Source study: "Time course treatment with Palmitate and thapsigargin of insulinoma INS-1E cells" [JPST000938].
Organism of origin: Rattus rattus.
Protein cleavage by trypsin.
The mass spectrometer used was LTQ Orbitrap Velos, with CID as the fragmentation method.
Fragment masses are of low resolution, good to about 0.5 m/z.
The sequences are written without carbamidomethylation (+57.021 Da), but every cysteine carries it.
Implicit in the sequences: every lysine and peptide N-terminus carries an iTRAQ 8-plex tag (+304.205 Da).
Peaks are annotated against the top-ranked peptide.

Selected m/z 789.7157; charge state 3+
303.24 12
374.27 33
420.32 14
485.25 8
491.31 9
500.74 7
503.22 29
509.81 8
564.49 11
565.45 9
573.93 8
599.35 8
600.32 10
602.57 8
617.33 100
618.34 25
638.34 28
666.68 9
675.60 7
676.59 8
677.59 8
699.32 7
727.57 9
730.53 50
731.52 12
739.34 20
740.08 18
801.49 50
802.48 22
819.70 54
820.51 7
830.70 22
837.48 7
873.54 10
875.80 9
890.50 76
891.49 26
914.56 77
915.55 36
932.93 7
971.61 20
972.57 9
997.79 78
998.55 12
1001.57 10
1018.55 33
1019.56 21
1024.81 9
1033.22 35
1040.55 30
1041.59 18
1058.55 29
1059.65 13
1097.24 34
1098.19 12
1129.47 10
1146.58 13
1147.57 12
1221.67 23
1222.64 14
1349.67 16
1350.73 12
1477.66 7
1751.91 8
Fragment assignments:
* 303.24 = y2
* 374.27 = y3
* 420.32 = b1
* 485.25 = y4-H2O
* 491.31 = b2
* 500.74 = y8-H2O++
* 503.22 = y4
* 509.81 = y8++
* 573.93 = y9++
* 599.35 = y5-H2O
* 600.32 = y5-NH3
* 602.57 = b8-H2O++
* 617.33 = y5
* 618.34 = y5 13C
* 638.34 = b3
* 666.68 = b9-H2O++
* 675.60 = b9++
* 699.32 = y11++
* 727.57 = y12++
* 730.53 = y6
* 731.52 = y6 13C
* 739.34 = b10++
* 801.49 = b4
* 802.48 = b4 13C
* 819.70 = b11++
* 873.54 = y7-NH3
* 875.80 = b12++
* 890.50 = y7
* 891.49 = y7 13C
* 914.56 = b5
* 915.55 = b5 13C
* 932.93 = b13++
* 971.61 = b6
* 972.57 = b6 13C
* 997.79 = b14++
* 1018.55 = y8
* 1019.56 = y8 13C
* 1033.22 = b15++
* 1040.55 = b7-H2O
* 1058.55 = b7
* 1059.65 = b7 13C
* 1097.24 = b16++
* 1146.58 = y9
* 1147.57 = y9 13C
* 1221.67 = b8
* 1222.64 = b8 13C
* 1349.67 = b9
* 1350.73 = b9 13C
* 1477.66 = b10
Interpretation: N(+0.98)AFYIGSYQQCINEAQR, probability 99%
Precursor mass error: -0.6 ppm
Backbone bonds with an ion: 16 of 16
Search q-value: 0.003
Residues the ladder does not order: none